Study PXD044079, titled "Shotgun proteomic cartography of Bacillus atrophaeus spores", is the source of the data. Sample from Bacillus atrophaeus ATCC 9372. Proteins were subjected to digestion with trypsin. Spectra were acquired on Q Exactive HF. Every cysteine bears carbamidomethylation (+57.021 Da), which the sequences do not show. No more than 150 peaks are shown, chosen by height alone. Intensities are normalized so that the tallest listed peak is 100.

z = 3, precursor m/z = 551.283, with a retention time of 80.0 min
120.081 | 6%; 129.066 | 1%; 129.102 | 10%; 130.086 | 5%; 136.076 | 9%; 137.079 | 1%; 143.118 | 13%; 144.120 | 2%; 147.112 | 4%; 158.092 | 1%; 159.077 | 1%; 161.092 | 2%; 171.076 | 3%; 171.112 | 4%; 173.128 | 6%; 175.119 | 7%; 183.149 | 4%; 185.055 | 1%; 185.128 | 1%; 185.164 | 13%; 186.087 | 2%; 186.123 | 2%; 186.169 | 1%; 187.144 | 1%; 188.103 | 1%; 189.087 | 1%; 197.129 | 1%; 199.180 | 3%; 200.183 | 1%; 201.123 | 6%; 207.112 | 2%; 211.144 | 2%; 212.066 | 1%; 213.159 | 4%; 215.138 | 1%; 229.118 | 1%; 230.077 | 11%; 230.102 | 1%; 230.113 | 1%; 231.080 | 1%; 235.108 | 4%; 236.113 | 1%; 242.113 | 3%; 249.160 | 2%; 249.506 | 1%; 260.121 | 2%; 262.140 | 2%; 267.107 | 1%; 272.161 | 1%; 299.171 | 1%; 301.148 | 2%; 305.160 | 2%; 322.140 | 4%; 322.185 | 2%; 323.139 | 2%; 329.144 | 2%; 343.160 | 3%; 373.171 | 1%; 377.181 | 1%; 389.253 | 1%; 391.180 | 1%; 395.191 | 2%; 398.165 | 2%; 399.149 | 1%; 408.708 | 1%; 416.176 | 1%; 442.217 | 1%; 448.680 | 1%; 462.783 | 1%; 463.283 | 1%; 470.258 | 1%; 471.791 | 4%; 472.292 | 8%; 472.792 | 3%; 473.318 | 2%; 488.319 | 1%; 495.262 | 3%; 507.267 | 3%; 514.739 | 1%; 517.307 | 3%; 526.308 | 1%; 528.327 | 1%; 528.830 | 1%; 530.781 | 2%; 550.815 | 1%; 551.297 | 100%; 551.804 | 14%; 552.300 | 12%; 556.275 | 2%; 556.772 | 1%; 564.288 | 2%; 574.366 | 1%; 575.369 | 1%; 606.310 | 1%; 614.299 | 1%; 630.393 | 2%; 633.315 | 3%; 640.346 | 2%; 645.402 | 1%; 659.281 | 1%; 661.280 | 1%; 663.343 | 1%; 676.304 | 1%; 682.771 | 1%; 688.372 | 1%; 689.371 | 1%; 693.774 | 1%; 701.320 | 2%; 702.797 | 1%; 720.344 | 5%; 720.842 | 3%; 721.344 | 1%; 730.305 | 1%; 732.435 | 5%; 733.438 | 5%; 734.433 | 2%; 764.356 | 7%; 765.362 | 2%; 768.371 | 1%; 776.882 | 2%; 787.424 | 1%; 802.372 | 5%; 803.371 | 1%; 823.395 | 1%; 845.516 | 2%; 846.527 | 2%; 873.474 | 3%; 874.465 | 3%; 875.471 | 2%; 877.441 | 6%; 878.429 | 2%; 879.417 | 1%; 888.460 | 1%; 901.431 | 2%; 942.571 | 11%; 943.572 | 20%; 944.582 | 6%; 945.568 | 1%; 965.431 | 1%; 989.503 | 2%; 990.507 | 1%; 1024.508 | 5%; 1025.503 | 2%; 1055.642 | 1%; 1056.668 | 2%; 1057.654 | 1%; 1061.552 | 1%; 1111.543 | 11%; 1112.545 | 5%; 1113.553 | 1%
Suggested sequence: VLDNVSFIMNKEDK
Confidence: secure, 99%
Mods: none
Calculated mass: 1650.8287 Da
Bonds covered: 10 of 13
From protein: ABC efflux transporter ATP-binding protein (BATR1942_04980, A0ABN3Z7D6)
Position in protein: 334-347
Taxon: Bacillus atrophaeus
Residues the ladder does not order: D3-V5, N10-K11
Assignments: imm(F) (120.081); y1-H2O (129.102); y1-NH3 (130.086); y1 (147.112); a2 (185.164); a2 M+1 (186.169); b2 (213.159); y2 (262.140); NVS internal (301.148); DNV internal (329.144); LDN internal (343.160); y3-H2O (373.171); y3 (391.180); DNVS internal (416.176); y9++ (556.275); y9++ M+1 (556.772); y5 (633.315); y12++ (720.344); y12++ M+1 (720.842); y12++ M+2 (721.344); y6 (764.356); y6 M+1 (765.362); y13-NH3++ (768.371); y13++ (776.882); y7 (877.441); y8 (1024.508); y8 M+1 (1025.503); y9 (1111.543); y9 M+1 (1112.545); y9 M+2 (1113.553)
Likely co-fragmented peptide: GITSAYLPLSATAVKR [z=3] - b2 (171.112); y1 (175.119); b3 (272.161); y4 (473.318); y5 (574.366); y6 (645.402); y7 (732.435); y8 (845.516); y9 (942.571)